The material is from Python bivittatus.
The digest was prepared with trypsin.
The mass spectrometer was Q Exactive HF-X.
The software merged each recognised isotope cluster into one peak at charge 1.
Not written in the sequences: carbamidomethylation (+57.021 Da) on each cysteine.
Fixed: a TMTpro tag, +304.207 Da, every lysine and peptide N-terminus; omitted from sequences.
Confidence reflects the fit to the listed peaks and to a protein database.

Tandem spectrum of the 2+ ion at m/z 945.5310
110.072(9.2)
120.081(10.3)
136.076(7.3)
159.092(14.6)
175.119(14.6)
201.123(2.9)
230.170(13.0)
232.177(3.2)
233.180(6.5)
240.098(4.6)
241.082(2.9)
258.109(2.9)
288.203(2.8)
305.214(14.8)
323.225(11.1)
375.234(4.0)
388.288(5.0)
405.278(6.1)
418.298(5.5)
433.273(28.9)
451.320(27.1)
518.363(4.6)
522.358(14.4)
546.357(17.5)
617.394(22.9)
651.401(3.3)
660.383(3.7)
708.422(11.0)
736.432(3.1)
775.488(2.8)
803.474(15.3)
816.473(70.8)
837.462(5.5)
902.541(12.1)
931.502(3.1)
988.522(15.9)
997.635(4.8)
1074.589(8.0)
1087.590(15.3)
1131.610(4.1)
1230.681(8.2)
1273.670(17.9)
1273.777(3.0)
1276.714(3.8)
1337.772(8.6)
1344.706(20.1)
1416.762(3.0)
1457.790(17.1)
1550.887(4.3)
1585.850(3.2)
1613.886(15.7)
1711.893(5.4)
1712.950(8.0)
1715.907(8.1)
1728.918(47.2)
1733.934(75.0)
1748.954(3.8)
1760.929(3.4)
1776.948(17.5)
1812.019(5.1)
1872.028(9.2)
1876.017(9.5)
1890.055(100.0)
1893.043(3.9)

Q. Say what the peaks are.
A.
175.12  y1 +R
288.20  y2 +I
375.23  y3 +S
660.38  y5 +WV
816.47  y7 +GV
931.50  y8 +D
988.52  y9 +G
1087.59  y10 +V
1273.67  y11 +W
1344.71  y12 +A
1457.79  y13 +L
433.27  b1 +Q
546.36  b2 +L
617.39  b3 +A
803.47  b4 +W
902.54  b5 +V
1074.59  b7 +GD
1131.61  b8 +G
1230.68  b9 +V
1416.76  b10 +W
405.28  a1
518.36  a2
1890.06  precursor
159.09  imm W
305.21  whole tag

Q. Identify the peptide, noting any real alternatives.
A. QLAWVGDGVWVSIR (99%)

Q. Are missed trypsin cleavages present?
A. No, none.

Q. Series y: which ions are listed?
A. y1, y2, y3, y5, y7, y8, y9, y10, y11, y12 and y13.